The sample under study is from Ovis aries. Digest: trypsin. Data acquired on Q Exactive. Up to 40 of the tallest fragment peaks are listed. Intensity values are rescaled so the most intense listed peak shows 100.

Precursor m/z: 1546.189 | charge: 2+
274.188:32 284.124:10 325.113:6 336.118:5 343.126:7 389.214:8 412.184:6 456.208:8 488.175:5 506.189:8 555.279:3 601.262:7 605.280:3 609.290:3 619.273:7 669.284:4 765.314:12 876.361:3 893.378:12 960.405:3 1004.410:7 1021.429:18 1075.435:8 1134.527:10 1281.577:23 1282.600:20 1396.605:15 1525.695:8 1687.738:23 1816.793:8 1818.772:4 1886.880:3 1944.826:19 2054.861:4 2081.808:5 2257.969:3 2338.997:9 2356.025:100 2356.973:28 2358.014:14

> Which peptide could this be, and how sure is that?
YDGSTIVPGEQGAEYQDFIQQC[Carbamidomethyl]TDDVR (very high)

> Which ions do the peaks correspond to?
y2 274.188
int. PGE 284.124
b3 336.118
y3 389.214
int. PGEQ 412.184
b5-18 506.189
y5 605.280
b6-18 619.273
y6 765.314
y7-17 876.361
y7 893.378
y8-17 1004.410
y8 1021.429
y9 1134.527
y10 1281.577
y11 1396.605
y13 1687.738
y14 1816.793
y16 1944.826
y17-18 2054.861
y20-17 2338.997
y20 2356.025

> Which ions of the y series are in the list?
y2, y3, y5, y6, y7, y8, y9, y10, y11, y13, y14, y16 and y20.

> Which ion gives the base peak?
m/z 2356.025 represents y20, namely the last 20 residues (PGEQGAEYQDFIQQCTDDVR), charge 1+.

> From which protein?
Coactosin like F-actin binding protein 1 (COTL1, A0AC11B638), residues 31 to 57.

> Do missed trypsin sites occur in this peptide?
None were missed.